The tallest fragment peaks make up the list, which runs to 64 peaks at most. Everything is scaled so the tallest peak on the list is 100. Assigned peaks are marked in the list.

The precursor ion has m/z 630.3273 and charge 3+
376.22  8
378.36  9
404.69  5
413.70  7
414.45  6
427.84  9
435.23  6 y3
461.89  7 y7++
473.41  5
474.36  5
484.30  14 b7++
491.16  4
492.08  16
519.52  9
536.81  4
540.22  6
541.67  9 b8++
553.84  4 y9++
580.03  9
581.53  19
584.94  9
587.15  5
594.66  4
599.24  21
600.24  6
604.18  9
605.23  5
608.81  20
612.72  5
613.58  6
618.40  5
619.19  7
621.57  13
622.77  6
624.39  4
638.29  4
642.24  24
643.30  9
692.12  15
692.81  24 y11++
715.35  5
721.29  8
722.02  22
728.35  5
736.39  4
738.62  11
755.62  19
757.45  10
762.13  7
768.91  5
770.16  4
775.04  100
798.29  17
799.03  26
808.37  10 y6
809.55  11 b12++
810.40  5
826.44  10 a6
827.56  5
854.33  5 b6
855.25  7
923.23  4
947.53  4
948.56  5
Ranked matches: {"[TMT6plex]-SGMFMALNPYLYPR": "fair"}

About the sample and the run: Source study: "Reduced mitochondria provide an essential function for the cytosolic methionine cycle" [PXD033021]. The sample was prepared from Paratrimastix pyriformis. Conditions of this sample: material: cells; tmt channels: differential centrifugation subcellular fractions (LOPIT). Protease used: trypsin. MS instrument: Orbitrap Fusion | fragmentation: CID. The fragment scans are low resolution (about ±0.5 m/z).